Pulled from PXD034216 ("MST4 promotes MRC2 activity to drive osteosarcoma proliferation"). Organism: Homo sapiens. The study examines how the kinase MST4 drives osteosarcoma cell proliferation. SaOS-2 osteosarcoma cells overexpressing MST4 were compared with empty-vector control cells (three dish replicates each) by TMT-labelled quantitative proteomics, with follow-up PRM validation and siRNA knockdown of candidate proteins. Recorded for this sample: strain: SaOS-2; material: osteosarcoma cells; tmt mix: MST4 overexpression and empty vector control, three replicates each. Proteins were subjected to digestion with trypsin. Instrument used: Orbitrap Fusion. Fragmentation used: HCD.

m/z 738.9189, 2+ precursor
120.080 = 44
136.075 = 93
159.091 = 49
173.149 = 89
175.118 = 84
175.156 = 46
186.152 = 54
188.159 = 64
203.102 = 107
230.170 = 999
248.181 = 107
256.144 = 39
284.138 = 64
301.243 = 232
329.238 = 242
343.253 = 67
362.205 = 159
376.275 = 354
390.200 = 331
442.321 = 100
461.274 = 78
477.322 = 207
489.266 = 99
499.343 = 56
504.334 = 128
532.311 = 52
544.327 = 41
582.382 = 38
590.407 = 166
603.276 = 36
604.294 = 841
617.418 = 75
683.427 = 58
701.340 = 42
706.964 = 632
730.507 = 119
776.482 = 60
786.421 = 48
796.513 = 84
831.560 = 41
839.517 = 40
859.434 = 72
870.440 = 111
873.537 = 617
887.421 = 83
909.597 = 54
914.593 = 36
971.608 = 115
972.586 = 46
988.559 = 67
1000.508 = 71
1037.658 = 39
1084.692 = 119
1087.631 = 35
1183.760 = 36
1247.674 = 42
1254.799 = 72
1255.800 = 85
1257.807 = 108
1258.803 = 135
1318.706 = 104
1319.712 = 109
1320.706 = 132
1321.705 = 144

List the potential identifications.
(tmt)-C(cam)VDPWLTK(tmt) [0.99]

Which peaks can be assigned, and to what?
cleaved tag	230.170
b(3)	604.294
y(5)	873.537
y(1)	376.275
b(1)	390.200
y(2)	477.322
y(3)	590.407
a(1)	362.205
b(2)	489.266
b(5)	887.421
a(2)	461.274
a(5)	859.434
b(6)	1000.508
y(6)	988.559
y(4)	776.482
imm W	159.091
b(4)	701.340
y(7)	1087.631

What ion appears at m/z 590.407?
m/z: 590.407 | Ion: y(3) | Description: the last 3 residues (LTK), charge 1+

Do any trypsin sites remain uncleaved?
None present.